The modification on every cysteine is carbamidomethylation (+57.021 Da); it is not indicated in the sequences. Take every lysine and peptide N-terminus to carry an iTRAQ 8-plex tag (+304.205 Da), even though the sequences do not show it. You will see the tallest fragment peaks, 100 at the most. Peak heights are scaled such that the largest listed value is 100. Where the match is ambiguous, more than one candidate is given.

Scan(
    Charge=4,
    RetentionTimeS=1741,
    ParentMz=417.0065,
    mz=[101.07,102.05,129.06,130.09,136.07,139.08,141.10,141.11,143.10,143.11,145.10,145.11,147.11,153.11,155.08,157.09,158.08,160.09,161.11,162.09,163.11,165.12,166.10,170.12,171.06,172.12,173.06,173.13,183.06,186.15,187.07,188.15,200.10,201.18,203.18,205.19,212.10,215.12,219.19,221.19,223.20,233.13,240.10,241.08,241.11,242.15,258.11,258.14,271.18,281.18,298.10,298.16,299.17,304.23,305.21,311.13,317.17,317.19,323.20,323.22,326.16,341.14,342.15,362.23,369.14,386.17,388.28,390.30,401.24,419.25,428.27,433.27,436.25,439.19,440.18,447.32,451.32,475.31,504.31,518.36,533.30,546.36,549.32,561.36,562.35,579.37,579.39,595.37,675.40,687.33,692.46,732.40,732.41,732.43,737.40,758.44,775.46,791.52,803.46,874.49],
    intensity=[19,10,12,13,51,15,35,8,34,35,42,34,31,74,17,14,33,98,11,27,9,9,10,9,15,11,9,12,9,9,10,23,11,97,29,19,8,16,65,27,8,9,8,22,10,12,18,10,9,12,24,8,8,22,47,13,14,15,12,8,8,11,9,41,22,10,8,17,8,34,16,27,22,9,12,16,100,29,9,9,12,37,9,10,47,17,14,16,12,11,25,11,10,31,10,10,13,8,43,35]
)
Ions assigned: 451.32 is y1 | 579.37 is y2 | 692.46 is y3 | 791.52 is y4 | 546.36 is b2 | 675.40 is b3 | 732.41 is b4 | 803.46 is b5 | 874.49 is b6 | 562.35 is y2-NH3 | 390.30 is a1 | 518.36 is a2 | 775.46 is a5 | 101.07 is imm Q | 102.05 is imm E | 305.21 is cleaved tag
Top hit: IQEGAAVLQK (very high)
Mods: only the fixed ones; Theoretical neutral mass: 1664.0082 Da; Error: -6.8 ppm; Explained intensity: 21%; Backbone bonds with an ion: 8 of 9; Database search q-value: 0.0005; Taxon: Mus musculus; Precursor neutral mass: 1663.997 Da

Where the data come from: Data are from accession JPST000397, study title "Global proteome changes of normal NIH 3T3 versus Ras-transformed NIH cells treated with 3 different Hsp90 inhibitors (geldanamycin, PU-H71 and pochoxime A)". Origin (species): Mus musculus. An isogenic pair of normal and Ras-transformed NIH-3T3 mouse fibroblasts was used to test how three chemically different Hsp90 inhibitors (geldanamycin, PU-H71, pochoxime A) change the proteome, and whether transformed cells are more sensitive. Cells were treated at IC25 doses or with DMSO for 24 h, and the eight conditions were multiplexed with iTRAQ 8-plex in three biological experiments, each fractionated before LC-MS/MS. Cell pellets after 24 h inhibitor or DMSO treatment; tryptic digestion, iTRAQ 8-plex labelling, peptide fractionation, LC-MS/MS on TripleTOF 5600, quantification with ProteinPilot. Conditions of this sample: material: cultured fibroblast cells; time: 24 h treatment; medium: DMEM with 10% fetal bovine serum; mixed in run: normal NIH-3T3 and Ras-transformed NIH-3T3 cells treated with vehicle (DMSO), geldanamycin, PU-H71 or pochoxime A. Enzyme: trypsin. Spectra from TripleTOF 5600.